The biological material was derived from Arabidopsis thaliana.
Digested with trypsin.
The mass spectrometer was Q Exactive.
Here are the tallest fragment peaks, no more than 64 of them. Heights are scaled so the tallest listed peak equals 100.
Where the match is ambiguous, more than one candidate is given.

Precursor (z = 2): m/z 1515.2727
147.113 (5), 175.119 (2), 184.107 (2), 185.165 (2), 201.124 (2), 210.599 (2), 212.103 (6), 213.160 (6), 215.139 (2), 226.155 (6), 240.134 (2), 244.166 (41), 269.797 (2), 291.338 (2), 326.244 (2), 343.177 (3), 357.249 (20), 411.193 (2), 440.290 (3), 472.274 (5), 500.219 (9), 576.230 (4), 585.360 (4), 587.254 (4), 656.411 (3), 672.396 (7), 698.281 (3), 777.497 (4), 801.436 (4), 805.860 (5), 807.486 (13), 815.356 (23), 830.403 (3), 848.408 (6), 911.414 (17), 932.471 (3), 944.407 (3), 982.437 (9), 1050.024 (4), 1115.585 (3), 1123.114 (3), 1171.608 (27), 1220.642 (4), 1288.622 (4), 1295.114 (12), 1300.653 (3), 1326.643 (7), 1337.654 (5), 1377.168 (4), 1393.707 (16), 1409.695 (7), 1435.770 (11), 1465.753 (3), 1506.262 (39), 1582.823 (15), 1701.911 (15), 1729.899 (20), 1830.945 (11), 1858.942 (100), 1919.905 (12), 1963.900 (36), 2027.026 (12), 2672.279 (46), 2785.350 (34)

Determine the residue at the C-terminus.
Lysine, i.e. K.

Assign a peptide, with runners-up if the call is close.
VIINPNRPSTQTNFFEPAAMESIDIPK
Certainty: confident

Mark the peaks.
147.113 is y1, 184.107 is int. NP-28, 185.165 is a2, 201.124 is int. SI, 212.103 is int. NP, 213.160 is b2, 226.155 is y2-18, 240.134 is int. PAA, 244.166 is y2, 326.244 is b3, 357.249 is y3, 440.290 is b4, 472.274 is y4, 500.219 is int. PAAME, 585.360 is y5, 587.254 is int. PAAMES, 672.396 is y6, 801.436 is y7, 807.486 is b7, 932.471 is y8, 1171.608 is y11, 1300.653 is y12, 1393.707 is b25^2, 1435.770 is b13, 1465.753 is y26^2, 1506.262 is precursor-18^2, 1582.823 is b14, 1701.911 is a15, 1729.899 is b15, 1830.945 is a16, 1858.942 is b16, 1919.905 is y17-18, 2027.026 is b18

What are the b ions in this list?
b2, b3, b4, b7, b13, b14, b15, b16, b18 and b25.

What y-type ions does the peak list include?
y1, y2, y3, y4, y5, y6, y7, y8, y11, y12 and y26.

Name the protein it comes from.
Transducin/WD40 repeat-like superfamily protein (TWD40-1, F4J0P2), residues 277 to 303; the same sequence is also encoded elsewhere (other genes: 5).